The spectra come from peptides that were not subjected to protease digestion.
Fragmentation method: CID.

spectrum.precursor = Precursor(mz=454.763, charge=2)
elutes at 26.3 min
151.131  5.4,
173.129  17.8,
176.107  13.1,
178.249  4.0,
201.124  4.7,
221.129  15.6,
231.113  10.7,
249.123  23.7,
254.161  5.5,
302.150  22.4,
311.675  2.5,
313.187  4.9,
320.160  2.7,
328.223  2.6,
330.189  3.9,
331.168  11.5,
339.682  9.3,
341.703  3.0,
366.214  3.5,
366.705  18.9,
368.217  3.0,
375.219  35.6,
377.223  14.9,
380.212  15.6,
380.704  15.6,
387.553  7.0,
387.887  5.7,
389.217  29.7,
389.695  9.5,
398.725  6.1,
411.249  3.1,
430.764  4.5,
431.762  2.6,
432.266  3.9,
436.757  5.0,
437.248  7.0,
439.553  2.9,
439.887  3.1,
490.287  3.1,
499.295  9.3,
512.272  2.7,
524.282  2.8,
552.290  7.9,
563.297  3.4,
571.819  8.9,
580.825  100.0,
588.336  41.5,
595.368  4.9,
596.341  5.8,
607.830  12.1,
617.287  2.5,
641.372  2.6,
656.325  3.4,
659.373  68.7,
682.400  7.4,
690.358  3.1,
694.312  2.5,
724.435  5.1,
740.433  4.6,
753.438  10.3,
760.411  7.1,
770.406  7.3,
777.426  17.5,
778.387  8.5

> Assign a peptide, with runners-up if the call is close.
1. SPKPNGPVL, 99%

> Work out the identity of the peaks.
b3 at 313.187; y3 at 328.223; b7-NH3²⁺ at 331.168; b7²⁺ at 339.682; b8-H2O²⁺ at 380.212; b8-NH3²⁺ at 380.704; b8²⁺ at 389.217; y8²⁺ at 411.249; int PKPN at 437.248; b5 at 524.282; b6-H2O at 563.297; y6 at 596.341; y7 at 724.435; b8 at 777.426
Probably mixed in: RPSGPGPEL [z=2] - b2 at 254.161; y5 at 512.272; b6 at 552.290; y7 at 656.325; b8 at 778.387